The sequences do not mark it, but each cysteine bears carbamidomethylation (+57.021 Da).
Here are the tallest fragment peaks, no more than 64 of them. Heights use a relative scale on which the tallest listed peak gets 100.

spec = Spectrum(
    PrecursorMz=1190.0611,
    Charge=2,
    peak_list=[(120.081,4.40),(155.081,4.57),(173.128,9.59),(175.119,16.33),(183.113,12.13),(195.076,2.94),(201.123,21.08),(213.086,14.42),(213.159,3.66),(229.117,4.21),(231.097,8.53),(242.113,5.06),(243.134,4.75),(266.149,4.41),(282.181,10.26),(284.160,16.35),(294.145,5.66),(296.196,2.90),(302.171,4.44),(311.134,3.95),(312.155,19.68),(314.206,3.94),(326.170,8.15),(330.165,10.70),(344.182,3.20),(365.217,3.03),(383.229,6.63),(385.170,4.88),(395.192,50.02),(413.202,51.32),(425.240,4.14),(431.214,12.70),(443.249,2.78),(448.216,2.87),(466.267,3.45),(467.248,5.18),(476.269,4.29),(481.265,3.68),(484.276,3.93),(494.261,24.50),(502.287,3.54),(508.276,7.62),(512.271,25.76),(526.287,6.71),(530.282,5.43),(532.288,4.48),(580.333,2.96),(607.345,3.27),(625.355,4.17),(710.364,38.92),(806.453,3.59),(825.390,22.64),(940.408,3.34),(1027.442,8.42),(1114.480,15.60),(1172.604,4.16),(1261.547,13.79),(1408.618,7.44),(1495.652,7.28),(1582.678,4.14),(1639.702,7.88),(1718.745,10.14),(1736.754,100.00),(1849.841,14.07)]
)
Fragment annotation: 120.081 immonium F, 155.081 internal PG, 173.128 internal TV-CO, 175.119 y1+, 183.113 internal TV-H2O, 201.123 internal TV, 213.086 b2-H2O+, 213.159 internal VL, 231.097 b2+, 242.113 internal PGS, 296.196 internal TVL-H2O, 302.171 a3+, 312.155 b3-H2O+, 314.206 internal TVL, 330.165 b3+, 413.202 b4-H2O+, 431.214 b4+, 476.269 y4+, 502.287 a5+, 512.271 b5-H2O+, 530.282 b5+, 625.355 b6-H2O+, 710.364 y6+, 825.390 y7+, 1027.442 y9+, 1114.480 y10+, 1261.547 y11+, 1408.618 y12+, 1495.652 y13+, 1582.678 y14+, 1639.702 y15+, 1718.745 y16-H2O+, 1736.754 y16+, 1849.841 y17+
ID: ETVTVLPGSSFFSSDDSFGMIR, confident, 99%
Molecular formula: C105H159N25O36S | Calculated monoisotopic mass: 2378.1100 Da | Explained intensity: 70% | Cleavages seen: 16 of 21 | Protein match: Succinyl-CoA:3-ketoacid-coenzyme A transferase (LOC118262056, A0A2H1V2Q3) | Precursor neutral mass: 2378.108 Da

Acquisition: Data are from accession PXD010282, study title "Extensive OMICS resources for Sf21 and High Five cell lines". Organisms in this study: Spodoptera frugiperda and Trichoplusia ni. Sample details: strain: Sf21; material: cells; extract: tryptic peptides, high pH reversed-phase prefractionated; method: MaxQuant Andromeda peak list, HCD FTMS. enzyme=trypsin. Fragment peaks have been charge-reduced to 1+ wherever their charge could be determined.